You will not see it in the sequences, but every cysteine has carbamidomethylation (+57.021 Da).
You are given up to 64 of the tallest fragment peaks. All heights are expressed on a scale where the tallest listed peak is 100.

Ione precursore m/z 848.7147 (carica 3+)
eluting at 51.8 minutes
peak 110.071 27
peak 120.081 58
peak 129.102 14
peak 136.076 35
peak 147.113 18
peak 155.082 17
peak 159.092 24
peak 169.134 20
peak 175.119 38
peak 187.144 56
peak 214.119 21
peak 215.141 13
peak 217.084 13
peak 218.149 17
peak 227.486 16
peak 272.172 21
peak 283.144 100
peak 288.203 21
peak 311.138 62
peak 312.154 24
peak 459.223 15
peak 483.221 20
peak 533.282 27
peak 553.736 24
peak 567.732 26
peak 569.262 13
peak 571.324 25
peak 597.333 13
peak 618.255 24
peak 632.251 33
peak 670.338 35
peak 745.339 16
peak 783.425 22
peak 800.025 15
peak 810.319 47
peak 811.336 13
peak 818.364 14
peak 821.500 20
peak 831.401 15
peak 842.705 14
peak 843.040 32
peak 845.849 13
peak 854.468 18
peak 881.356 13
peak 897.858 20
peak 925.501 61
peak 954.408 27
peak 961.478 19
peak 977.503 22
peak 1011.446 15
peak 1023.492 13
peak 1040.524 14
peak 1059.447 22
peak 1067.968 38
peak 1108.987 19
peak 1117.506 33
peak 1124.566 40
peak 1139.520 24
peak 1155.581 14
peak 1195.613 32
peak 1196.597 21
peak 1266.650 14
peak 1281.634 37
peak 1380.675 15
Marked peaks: 175.119 = y1 | 272.172 = y2 | 533.282 = y4 | 670.338 = y5 | 783.425 = y6 | 854.468 = y7 | 925.501 = y8 | 1040.524 = y9 | 1281.634 = y12 | 897.858 = y16 2+ | 954.408 = y17 2+ | 1067.968 = y19 2+ | 1117.506 = y20 2+ | 745.339 = y20 3+ | 311.138 = b2 | 1023.492 = y9-NH3 | 1059.447 = y19-NH3 2+ | 1108.987 = y20-NH3 2+ | 283.144 = a2 | 842.705 = precursor-H2O 3+ | 843.040 = precursor-NH3 3+ | 155.082 = internal-PG | 214.119 = internal-VN | 110.071 = Imm-H | 120.081 = Imm-F | 136.076 = Imm-Y
Hits:
#1 FYVNLLCGEEPGSDAALHFNPR, carrying a calcium ion in place of two protons (+37.947 Da) at an undetermined site (prob. 90%)
Protein's organism: Bos taurus
Neutral mass: 2543.122 Da

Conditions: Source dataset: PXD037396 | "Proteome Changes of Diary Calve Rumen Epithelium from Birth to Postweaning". Sample source (organism): Bos taurus. Sample conditions: strain: Holstein; material: rumen epithelium. Protein cleavage by trypsin. Acquisition: HCD on Q Exactive HF.